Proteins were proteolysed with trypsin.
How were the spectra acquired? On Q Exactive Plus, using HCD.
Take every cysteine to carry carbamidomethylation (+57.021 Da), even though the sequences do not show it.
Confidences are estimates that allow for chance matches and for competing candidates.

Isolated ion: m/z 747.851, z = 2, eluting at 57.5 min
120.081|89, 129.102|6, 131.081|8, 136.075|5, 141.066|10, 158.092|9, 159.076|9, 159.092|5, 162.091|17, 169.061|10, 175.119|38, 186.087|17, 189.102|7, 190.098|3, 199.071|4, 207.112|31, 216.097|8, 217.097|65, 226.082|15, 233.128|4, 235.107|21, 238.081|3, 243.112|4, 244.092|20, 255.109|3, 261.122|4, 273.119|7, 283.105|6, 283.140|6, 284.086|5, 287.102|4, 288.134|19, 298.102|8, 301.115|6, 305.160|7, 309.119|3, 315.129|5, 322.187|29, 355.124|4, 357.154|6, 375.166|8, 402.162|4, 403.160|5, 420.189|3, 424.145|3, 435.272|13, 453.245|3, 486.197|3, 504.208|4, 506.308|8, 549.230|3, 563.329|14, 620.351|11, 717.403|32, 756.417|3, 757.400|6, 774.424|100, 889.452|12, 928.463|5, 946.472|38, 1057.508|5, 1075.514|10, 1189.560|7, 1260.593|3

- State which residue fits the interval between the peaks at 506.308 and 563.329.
  The separation is 57.021, consistent with glycine (G) at residue mass 57.021.

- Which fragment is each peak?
  y1 = 175.119 | y2 = 322.187 | y3 = 435.272 | y4 = 506.308 | y5 = 563.329 | y6 = 620.351 | y7 = 717.403 | y8 = 774.424 | y9 = 889.452 | y10 = 946.472 | y11 = 1075.514 | y12 = 1189.560 | y13 = 1260.593 | b2 = 235.107 | b4 = 420.189 | b5 = 549.230 | y1-NH3 = 158.092 | y2-NH3 = 305.160 | y8-NH3 = 757.400 | y10-H2O = 928.463 | y11-H2O = 1057.508 | b2-H2O = 217.097 | b3-H2O = 288.134 | b4-NH3 = 403.160 | a2 = 207.112 | internal SA-CO = 131.081 | internal SA-H2O = 141.066 | internal SA = 159.076 | internal AN = 186.087 | internal NE-CO = 216.097 | internal NE-H2O = 226.082 | internal NE = 244.092 | internal SAN-H2O = 255.109 | internal SAN = 273.119 | internal NEG-H2O = 283.105 | internal PGGA = 283.140 | internal NEG = 301.115 | internal ANE = 315.129 | internal SANE = 402.162 | imm F = 120.081

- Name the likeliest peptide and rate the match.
  FSANEGDGPGGAIFR (almost certain, 99%)

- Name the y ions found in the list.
  y1, y2, y3, y4, y5, y6, y7, y8, y9, y10, y11, y12 and y13.

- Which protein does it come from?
  SLH domain-containing protein (BN381_720001, R4Z7G1, Candidatus Neomicrothrix), residues 126 to 140.

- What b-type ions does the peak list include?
  b2, b4 and b5.

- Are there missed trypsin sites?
  No, none.